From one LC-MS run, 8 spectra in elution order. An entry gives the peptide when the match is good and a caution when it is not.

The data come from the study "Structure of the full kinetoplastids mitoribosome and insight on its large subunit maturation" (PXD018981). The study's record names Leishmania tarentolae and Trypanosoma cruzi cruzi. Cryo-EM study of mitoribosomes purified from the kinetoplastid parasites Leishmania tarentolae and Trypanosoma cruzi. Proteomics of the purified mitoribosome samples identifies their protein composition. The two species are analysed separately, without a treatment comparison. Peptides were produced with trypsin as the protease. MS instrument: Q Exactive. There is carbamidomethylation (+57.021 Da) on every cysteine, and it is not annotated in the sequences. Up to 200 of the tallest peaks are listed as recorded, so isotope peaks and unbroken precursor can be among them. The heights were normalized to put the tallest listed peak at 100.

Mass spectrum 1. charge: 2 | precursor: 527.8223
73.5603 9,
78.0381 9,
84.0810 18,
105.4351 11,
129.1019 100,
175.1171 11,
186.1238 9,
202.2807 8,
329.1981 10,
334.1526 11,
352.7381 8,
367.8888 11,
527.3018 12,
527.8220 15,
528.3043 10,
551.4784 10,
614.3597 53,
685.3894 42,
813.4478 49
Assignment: KLATQLPQR
Confidence in the match: likely, 65%
Other possibilities: something else (long shot, 35%)
Peak labels:
84.08: Imm-K-17
175.12: y1
527.82: parent^2
813.45: y7

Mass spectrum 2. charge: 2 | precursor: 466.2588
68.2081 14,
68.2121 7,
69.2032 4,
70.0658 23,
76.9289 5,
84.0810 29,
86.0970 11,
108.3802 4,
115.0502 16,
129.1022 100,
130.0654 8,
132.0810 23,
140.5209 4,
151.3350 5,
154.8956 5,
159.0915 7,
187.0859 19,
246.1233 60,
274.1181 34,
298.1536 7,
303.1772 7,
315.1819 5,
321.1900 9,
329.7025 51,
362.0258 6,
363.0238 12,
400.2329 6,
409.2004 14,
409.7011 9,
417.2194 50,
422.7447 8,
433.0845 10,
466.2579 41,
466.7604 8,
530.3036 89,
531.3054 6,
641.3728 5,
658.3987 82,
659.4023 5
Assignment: SWKINAGR
Confidence in the match: very likely, 95%
Chemical formula: C41H66N14O11; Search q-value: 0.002
Peak labels:
84.08: Imm-K-17
86.10: Imm-L/I
159.09: Imm-W
246.12: a2
274.12: b2
303.18: y3
315.18: internal WK
321.19: y6-17^2
329.70: y6^2
417.22: y4
422.74: y7^2
466.26: parent^2
466.76: parent^2 M+1
530.30: y5
531.31: y5 M+1
641.37: y6-17
658.40: y6
659.40: y6 M+1

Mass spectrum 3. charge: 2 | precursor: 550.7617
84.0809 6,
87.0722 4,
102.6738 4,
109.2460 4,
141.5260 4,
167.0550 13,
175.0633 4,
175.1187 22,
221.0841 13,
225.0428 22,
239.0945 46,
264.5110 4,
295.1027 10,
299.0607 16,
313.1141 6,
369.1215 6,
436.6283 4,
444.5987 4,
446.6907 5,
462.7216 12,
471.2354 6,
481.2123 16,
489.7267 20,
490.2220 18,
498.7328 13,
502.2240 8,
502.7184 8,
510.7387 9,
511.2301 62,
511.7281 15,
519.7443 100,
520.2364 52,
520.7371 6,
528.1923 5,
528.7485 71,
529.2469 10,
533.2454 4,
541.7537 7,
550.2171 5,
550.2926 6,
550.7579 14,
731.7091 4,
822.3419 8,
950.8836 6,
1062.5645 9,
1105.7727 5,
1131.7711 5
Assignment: not identified

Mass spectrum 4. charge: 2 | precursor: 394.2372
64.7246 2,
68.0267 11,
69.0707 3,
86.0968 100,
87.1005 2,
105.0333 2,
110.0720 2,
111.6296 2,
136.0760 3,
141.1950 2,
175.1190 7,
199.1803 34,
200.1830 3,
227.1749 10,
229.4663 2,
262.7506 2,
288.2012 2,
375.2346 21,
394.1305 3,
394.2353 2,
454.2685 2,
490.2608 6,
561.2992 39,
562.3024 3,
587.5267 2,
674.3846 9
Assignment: ILADSLR
Confidence in the match: near certain, 98%
Chemical formula: C34H62N10O11; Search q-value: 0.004
Peak labels:
86.10: Imm-L/I
87.10: Imm-L/I M+1
175.12: y1
199.18: a2
200.18: a2 M+1
227.17: b2
288.20: y2
375.23: y3
394.24: parent^2
490.26: y4
561.30: y5
562.30: y5 M+1
674.38: y6

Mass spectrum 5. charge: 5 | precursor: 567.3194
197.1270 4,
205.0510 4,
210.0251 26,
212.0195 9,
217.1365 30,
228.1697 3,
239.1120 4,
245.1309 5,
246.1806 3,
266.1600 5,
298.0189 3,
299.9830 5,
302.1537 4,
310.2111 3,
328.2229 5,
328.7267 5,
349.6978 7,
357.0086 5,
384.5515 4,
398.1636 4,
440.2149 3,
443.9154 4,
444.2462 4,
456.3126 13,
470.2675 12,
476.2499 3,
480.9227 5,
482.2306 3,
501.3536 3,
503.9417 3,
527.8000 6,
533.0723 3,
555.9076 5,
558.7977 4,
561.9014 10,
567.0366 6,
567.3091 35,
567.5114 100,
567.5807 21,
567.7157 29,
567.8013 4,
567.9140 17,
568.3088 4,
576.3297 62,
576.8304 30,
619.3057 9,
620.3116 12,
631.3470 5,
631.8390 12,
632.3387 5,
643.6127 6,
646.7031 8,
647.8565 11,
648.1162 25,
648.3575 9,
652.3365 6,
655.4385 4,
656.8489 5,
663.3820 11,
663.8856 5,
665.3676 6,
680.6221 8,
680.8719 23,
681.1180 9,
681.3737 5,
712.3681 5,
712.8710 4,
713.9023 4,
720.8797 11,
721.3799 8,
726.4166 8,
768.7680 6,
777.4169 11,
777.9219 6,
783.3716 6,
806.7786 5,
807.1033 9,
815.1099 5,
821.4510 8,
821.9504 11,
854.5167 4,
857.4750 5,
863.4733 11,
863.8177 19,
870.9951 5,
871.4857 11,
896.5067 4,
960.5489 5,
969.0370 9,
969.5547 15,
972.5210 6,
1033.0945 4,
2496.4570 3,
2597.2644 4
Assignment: IMGLDTHKPVVSQTPKKDSDAKPLVK
Confidence in the match: very likely, 90%
Chemical formula: C125H214N34O38S; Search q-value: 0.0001; Protein: Uncharacterized protein (C3747_85g174, A0A2V2WKL6)
Peak labels:
217.14: a2
228.17: y2-18
245.13: b2
246.18: y2
302.15: b3
310.21: internal PLV
328.22: y6^2
440.21: b8-17^2
456.31: y4
482.23: internal DTHK
567.31: parent^5
567.51: parent^5 M+1
567.72: parent^5 M+2
567.91: parent^5 M+3
655.44: y6
663.38: y12^2
663.89: y12^2 M+1
713.90: y13^2
806.78: y22^3
821.45: y15^2
821.95: y15^2 M+1
863.47: y24^3
871.00: y16^2
960.55: y18-17^2
969.04: y18^2
972.52: y9
1033.09: y19^2

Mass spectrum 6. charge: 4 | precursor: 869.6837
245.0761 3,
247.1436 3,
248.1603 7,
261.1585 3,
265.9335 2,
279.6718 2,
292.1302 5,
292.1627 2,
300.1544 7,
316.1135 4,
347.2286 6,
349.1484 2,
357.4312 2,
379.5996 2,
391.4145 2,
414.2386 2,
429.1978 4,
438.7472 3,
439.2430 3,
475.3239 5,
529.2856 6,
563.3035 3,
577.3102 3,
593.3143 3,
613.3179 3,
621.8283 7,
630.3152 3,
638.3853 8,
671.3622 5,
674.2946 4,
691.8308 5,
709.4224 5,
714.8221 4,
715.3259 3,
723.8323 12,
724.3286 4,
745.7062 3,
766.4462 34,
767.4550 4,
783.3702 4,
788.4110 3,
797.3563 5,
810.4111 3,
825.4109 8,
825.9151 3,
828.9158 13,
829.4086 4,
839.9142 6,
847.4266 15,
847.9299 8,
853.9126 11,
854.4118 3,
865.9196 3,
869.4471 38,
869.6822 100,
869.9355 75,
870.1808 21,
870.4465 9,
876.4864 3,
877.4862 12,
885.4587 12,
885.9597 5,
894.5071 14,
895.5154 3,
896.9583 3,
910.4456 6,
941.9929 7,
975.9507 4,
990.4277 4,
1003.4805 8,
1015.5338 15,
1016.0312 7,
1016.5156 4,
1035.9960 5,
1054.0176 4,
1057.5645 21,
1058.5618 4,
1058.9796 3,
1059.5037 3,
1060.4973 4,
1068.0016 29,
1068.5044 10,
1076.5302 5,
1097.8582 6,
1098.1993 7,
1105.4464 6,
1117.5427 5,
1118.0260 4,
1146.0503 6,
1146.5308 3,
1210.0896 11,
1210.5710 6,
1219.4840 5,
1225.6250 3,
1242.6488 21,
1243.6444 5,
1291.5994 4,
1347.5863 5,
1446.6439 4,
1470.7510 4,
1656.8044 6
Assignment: no confident match

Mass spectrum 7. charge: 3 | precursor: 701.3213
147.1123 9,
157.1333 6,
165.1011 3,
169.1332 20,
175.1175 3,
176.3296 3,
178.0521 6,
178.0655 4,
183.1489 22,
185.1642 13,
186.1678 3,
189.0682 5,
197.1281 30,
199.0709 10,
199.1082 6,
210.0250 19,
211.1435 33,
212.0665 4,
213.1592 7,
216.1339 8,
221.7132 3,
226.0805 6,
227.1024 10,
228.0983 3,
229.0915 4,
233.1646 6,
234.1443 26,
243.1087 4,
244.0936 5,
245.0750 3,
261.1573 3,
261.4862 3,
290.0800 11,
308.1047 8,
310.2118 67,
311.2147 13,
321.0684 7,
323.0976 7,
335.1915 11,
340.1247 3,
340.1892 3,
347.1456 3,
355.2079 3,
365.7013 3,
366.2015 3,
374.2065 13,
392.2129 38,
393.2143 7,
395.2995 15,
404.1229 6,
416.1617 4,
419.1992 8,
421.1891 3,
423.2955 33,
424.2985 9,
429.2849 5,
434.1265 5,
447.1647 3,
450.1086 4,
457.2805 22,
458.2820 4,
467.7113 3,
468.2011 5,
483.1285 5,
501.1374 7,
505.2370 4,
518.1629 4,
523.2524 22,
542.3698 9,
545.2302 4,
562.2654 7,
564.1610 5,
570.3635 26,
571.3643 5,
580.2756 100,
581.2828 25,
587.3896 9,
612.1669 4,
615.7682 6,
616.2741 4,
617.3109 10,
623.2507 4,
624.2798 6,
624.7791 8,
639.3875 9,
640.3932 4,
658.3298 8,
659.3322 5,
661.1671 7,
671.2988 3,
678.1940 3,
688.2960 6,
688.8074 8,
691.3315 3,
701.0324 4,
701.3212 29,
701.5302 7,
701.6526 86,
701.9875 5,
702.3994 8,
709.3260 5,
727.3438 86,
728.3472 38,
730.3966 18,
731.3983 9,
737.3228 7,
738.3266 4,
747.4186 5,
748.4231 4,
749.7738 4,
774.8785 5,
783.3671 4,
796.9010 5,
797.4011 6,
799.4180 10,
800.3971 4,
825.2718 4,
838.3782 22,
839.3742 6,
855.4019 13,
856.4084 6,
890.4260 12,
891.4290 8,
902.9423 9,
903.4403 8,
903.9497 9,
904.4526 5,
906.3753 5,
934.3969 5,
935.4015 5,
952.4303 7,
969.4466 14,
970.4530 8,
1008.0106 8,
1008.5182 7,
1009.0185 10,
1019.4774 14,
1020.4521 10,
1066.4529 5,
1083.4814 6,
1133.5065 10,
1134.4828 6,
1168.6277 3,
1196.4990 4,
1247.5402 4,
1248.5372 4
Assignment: IPVIFCCENNQFGMGTSK
Confidence in the match: near certain, 99%
Chemical formula: C90H140N24O28S3; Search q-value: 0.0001
Peak labels:
147.11: y1
169.13: internal PV-28
183.15: a2
185.16: internal VI-28
186.17: internal VI-28 M+1
189.07: internal GM
197.13: internal PV
211.14: b2
213.16: internal VI
216.13: y2-18
226.08: internal EN-18
229.09: internal NN
233.16: internal IF-28
234.14: y2
243.11: internal NQ
244.09: internal EN
261.16: internal IF
290.08: internal CE
308.10: internal FC
310.21: b3
311.21: b3 M+1
321.07: internal CC
335.19: y3
374.21: y4-18
392.21: y4
393.21: y4 M+1
395.30: a4
404.12: internal CEN
419.20: y8-18^2
421.19: internal IFC
423.30: b4
424.30: b4 M+1
450.11: internal CCE
457.28: internal PVIF
458.28: internal PVIF M+1
505.24: y5-18
518.16: internal CENN
523.25: y5
542.37: a5
562.27: y6-18
570.36: b5
571.36: b5 M+1
580.28: y6
581.28: y6 M+1
617.31: internal PVIFC
701.32: parent^3
702.40: a6
709.33: y7-18
727.34: y7
728.35: y7 M+1
730.40: b6
731.40: b6 M+1
838.38: y8-17
839.37: y8-17 M+1
855.40: y8
856.41: y8 M+1
890.43: b7
891.43: b7 M+1
969.45: y9
970.45: y9 M+1
1066.45: y10-17
1083.48: y10
1133.51: b9
1247.54: b10
1248.54: b10 M+1

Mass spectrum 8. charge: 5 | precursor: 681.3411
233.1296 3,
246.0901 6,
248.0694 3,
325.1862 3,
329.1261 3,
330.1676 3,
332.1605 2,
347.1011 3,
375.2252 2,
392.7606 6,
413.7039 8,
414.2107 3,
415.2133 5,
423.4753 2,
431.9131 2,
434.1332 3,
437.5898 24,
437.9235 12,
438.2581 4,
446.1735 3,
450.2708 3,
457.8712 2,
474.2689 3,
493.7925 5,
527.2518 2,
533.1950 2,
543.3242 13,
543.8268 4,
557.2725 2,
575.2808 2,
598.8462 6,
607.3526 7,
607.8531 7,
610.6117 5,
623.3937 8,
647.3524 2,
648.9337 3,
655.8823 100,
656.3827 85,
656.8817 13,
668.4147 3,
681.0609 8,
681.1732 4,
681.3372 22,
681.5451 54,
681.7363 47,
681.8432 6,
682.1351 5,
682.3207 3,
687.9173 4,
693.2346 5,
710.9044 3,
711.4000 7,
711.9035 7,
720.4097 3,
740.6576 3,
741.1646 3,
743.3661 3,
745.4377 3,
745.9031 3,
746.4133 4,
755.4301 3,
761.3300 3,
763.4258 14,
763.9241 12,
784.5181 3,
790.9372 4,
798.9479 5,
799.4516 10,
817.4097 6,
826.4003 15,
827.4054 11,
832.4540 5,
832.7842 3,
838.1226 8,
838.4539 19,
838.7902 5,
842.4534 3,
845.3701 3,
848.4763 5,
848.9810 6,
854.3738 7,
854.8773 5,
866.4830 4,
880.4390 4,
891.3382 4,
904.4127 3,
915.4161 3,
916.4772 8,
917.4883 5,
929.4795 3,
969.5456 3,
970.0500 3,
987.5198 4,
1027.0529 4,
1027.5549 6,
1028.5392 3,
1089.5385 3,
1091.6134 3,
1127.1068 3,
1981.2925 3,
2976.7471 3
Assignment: VSCADCPTPYAKDLEVASQPQVSDVLAVARR
Confidence in the match: very likely, 90%
Chemical formula: C144H236N42O49S2; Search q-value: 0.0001; Protein: Pyruvate dehydrogenase E1 component subunit beta (C3747_20g79, A0A2V2XA32)
Peak labels:
248.07: internal SC
325.19: internal PQV
329.13: b3-18
332.16: internal PYA
347.10: internal CAD
392.76: y7^2
434.13: internal SCAD
437.59: y12^3
437.92: y12^3 M+1
438.26: y12^3 M+2
450.27: y8^2
493.79: y9^2
533.20: b5
543.32: y10^2
543.83: y10^2 M+1
575.28: internal PYAKD
598.85: y11-17^2
607.35: y11^2
607.85: y11^2 M+1
655.88: y12^2
656.38: y12^2 M+1
656.88: y12^2 M+2
668.41: y6-17
681.34: parent^5
693.23: b6
710.90: y13-18^2
711.40: y13-17^2
711.90: y13-17^2 M+1
763.43: y14^2
763.92: y14^2 M+1
784.52: y7
798.95: y15^2
838.12: y23^3
838.45: y23^3 M+1
838.79: y23^3 M+2
845.37: b15-18^2
848.48: y16^2
848.98: y16^2 M+1
854.37: b15^2
854.88: b15^2 M+1
891.34: b8
969.55: y18^2
970.05: y18^2 M+1
1027.05: y19^2
1027.55: y19^2 M+1